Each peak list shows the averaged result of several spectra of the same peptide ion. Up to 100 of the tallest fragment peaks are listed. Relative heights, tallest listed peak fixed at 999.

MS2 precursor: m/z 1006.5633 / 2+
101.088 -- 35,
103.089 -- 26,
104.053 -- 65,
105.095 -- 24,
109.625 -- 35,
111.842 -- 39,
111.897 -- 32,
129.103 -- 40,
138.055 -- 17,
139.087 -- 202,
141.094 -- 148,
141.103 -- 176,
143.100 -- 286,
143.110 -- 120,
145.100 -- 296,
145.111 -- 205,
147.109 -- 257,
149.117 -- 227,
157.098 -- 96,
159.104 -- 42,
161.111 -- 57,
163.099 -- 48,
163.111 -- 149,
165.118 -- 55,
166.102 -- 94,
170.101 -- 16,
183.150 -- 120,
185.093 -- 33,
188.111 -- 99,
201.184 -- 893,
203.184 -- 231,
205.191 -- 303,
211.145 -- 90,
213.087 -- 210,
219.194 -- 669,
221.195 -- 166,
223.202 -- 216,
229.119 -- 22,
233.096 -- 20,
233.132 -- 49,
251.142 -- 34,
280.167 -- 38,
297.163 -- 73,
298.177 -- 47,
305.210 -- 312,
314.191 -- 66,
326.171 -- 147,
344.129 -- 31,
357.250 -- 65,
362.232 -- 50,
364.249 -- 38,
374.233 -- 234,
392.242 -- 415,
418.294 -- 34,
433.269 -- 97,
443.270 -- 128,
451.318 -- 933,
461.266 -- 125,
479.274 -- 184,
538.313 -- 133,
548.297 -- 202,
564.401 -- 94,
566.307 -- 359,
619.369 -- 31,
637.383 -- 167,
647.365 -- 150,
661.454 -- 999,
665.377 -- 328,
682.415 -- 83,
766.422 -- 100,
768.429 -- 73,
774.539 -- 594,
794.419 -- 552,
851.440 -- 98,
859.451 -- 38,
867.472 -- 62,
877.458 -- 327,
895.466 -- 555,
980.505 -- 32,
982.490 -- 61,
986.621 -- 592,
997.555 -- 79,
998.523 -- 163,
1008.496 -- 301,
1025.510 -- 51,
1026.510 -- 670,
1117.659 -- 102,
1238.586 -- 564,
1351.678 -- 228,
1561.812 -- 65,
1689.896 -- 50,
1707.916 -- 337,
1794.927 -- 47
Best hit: [iTRAQ8plex]-SSSVETMPDLPLK[iTRAQ8plex]
How sure: secure, 99%
Mods: an iTRAQ 8-plex tag on the N-terminus and an iTRAQ 8-plex tag on K13; Chemical formula: C74[13C]14H150N20[15N]2O28S; Theoretical neutral mass: 2011.1121 Da; Cleavages seen: 11 of 12
Ions assigned: 104.05: immonium M; 183.15: internal LP-CO; 185.09: internal PD-CO; 211.15: internal LP; 213.09: internal PD; 229.12: internal VE; 233.10: internal TM; 305.21: whole tag; 326.17: internal PDL; 344.13: internal MPD; 364.25: a1; 392.24: b1; 451.32: y1; 461.27: b2-H2O; 479.27: b2; 538.31: a3; 548.30: b3-H2O; 564.40: y2; 566.31: b3; 637.38: a4; 647.37: b4-H2O; 661.45: y3; 665.38: b4; 766.42: a5; 774.54: y4; 794.42: b5; 867.47: a6; 877.46: b6-H2O; 895.47: b6; 986.62: y6; 997.56: prec-H2O^2; 998.52: a7; 1008.50: b7-H2O; 1026.51: b7; 1117.66: y7; 1238.59: b9; 1351.68: b10; 1561.81: b12

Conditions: Sample organism: Escherichia coli. MS2 fragmentation method: HCD.